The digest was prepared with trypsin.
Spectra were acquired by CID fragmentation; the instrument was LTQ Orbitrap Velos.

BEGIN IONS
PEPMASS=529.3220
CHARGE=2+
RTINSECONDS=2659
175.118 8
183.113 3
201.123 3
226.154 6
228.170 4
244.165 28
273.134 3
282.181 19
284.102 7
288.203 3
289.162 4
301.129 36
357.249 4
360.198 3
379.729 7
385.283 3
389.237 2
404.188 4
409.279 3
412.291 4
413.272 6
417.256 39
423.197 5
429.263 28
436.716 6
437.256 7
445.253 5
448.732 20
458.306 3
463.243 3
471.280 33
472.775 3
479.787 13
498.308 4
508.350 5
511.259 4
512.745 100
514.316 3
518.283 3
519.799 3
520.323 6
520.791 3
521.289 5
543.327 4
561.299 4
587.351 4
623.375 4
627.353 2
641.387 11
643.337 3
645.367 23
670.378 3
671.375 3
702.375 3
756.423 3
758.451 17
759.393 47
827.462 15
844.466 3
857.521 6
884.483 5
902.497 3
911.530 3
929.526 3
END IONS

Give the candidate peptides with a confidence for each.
{"VTVLLN[Deamidated]NRK": "99%"}

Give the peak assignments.
417.26 → y3 +NRK
645.37 → y5 +LN[Deamidated]
758.45 → y6 +L
379.73 → y6++
857.52 → y7 +V
429.26 → y7++
479.79 → y8++ +T
201.12 → b2 +VT
413.27 → b4 +VL
641.39 → b6 +LN[Deamidated]
911.53 → b8 +NR
183.11 → b2-H2O
282.18 → b3-H2O
508.35 → b5-H2O
623.38 → b6-H2O
385.28 → a4

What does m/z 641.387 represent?
The m/z 641.387 peak is b6, meaning the first 6 residues (VTVLLN), charge 1+.

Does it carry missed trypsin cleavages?
After R8; 1 in total.

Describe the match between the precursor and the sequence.
Calculation gives m/z 529.3218, hence an error of +0.3 ppm.

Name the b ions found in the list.
b2, b4, b6 and b8.